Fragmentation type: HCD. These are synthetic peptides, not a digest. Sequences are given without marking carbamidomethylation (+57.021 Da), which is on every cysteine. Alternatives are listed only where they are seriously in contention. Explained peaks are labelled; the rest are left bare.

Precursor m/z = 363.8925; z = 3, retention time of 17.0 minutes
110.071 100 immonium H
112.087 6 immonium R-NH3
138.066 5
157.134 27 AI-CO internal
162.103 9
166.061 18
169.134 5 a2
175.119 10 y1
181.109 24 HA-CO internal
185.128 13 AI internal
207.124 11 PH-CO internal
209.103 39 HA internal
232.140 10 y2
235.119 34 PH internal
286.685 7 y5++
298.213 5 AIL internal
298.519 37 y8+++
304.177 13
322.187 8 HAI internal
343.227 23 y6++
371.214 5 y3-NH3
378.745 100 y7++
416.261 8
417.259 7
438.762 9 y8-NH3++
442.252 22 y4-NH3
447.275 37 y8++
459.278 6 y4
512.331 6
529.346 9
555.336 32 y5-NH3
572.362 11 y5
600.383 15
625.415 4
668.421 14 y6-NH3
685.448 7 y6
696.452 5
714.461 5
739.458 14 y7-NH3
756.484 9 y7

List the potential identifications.
VPHAILARGR - 0.99